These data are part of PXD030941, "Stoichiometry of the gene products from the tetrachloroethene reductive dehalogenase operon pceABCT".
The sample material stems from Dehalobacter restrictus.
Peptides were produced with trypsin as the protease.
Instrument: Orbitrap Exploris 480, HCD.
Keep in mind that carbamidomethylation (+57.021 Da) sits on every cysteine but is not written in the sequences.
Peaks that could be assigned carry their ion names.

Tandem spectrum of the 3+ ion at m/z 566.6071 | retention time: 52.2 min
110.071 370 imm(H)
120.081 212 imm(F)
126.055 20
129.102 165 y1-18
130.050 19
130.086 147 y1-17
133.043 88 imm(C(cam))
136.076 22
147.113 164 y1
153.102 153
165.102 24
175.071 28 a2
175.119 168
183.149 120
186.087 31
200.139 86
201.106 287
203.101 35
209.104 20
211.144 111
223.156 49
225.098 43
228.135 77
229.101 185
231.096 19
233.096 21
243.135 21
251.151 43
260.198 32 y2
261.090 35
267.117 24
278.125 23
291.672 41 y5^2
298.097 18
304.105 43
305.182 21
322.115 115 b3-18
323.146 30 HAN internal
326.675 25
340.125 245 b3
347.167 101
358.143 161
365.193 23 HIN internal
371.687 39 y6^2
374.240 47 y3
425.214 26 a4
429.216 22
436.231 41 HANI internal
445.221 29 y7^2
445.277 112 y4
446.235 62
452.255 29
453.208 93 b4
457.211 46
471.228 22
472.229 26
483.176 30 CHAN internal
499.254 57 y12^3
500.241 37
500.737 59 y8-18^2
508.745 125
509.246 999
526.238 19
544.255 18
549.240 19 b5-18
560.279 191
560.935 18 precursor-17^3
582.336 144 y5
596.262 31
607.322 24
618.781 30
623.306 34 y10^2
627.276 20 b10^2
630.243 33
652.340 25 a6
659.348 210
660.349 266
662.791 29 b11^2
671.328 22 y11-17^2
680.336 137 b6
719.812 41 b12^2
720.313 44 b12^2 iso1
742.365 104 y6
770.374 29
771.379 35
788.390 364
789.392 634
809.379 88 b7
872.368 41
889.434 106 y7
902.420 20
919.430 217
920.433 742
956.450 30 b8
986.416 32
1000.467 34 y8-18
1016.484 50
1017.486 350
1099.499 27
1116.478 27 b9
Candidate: DSHINIEFCHANIK, 0.99
Mods: only the fixed ones; Elemental formula: C73H112N22O23S; Explained intensity: 32%; Protein's organism: Dehalobacter restrictus; Measured neutral mass: 1696.799 Da
Probably mixed in: IPMEVNVGDR [z=2] - 175.119 y1, 211.144 b2, 347.167 y3, 446.235 y4, 471.228 b4, 560.279 y5, 659.348 y6, 788.390 y7, 919.430 y8, 1016.484 y9